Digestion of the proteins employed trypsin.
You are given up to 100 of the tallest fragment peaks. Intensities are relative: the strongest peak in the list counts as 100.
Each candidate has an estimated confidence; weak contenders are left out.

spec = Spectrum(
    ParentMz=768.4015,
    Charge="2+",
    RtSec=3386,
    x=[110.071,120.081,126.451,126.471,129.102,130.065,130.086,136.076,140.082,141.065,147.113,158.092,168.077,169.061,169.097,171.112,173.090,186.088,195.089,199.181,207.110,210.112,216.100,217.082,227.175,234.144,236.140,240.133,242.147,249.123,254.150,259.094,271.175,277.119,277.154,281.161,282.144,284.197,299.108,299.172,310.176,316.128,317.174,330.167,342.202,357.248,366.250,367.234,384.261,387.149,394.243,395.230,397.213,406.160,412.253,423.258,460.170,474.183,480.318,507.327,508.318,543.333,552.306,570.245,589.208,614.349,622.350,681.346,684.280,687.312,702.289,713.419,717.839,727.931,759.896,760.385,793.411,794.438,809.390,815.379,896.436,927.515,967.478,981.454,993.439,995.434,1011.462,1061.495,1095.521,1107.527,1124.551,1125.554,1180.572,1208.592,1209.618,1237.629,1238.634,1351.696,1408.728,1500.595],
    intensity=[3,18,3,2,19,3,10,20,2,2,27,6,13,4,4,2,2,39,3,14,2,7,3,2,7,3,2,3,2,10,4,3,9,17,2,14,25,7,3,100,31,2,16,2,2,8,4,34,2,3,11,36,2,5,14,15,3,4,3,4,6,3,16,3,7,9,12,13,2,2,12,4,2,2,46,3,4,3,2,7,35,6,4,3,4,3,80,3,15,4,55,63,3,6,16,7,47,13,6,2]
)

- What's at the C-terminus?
  That is lysine (K).

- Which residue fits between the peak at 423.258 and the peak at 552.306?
  The residue mass of glutamate (E) is 129.043, which matches the gap of 129.048.

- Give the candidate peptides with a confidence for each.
  QGLLLDSQEELYK, near certain

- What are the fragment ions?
  b3 = 299.172, y8 = 1011.462, y9 13C = 1125.554, y9 = 1124.551, p-NH3 2+ = 759.896, b2 = 186.088, b4-NH3 = 395.230, y7 = 896.436, y2 = 310.176, y1 = 147.113, b3-NH3 = 282.144, imm. Y = 136.076, y1-H2O = 129.102, y4 = 552.306, y3 = 423.258, b10-H2O = 1095.521, b3-H2O = 281.161, b4 = 412.253, internal LL-CO = 199.181, b2-H2O = 168.077, y5 = 681.346, b6-H2O = 622.350, b4-H2O = 394.243, y1-NH3 = 130.086, a3 = 271.175, internal GLL = 284.197, y10 = 1237.629, internal LL = 227.175, b5-NH3 = 508.318, a2 = 158.092, b9-NH3 = 967.478, b2-NH3 = 169.061, internal SQEE = 474.183, b5-H2O = 507.327, y9-NH3 = 1107.527, internal DSQE = 460.170, internal EE = 259.094, internal SQ = 216.100, internal QEE = 387.149, internal LLD = 342.202, internal GL = 171.112, a4 = 384.261, internal LY = 277.154

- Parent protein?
  Dynein heavy chain, cytoplasmic (SMACR_00761, A0A8S9A2I0), residues 3050 to 3062.

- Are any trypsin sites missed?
  None present.

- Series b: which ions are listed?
  b2, b3 and b4.